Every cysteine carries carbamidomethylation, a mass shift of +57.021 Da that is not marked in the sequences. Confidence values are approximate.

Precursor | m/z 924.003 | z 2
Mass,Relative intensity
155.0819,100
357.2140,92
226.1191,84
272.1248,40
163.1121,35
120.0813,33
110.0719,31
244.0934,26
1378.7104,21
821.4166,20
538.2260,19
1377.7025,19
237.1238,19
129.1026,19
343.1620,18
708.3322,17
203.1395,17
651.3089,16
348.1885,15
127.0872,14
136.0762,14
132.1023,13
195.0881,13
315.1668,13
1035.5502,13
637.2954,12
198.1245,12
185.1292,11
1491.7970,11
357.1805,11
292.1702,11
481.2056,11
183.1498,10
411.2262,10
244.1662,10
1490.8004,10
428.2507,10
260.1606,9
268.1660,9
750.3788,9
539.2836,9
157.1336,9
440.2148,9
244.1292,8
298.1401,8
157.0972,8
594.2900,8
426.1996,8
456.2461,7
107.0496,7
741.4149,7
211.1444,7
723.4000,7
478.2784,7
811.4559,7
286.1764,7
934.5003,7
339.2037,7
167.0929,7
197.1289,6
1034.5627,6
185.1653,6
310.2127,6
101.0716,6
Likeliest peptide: VGDALTLAVGHLDDLPGAL
Reliability: 0.99
Alternative assignments: nothing close
PTMs: none
Formula: C82H135N21O27
Calculated monoisotopic mass: 1845.9836 Da
Bonds covered: 11 of 18
Specificity: one end was not made by the enzyme
Residues the ladder does not order: V1-G2, T6-A8, V9-H11, L12-D14
Interpreted peaks: {"110.0719": "immonium H", "129.1026": "a2", "132.1023": "y1", "157.0972": "b2", "185.1292": "y2-18", "203.1395": "y2", "226.1191": "internal PGA", "244.0934": "internal GDA", "244.1292": "a3", "260.1606": "y3", "268.1660": "internal LPG", "272.1248": "b3", "286.1764": "internal ALT", "315.1668": "a4", "339.2037": "y4-18", "343.1620": "b4", "357.1805": "internal GDAL", "357.2140": "y4", "428.2507": "a5", "456.2461": "b5", "481.2056": "internal HLDD", "539.2836": "b6-18", "723.4000": "b8-18", "741.4149": "b8", "1034.5627": "b11", "1377.7025": "b14", "1378.7104": "b14+i", "1490.8004": "b15", "1491.7970": "b15+i"}

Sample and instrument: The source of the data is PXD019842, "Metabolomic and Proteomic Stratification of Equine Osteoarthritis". The sample material stems from Equus caballus. Experimental condition: material: synovial fluid; extract: native (no depletion). Enzyme: trypsin. The mass spectrometer used for acquisition was Q Exactive.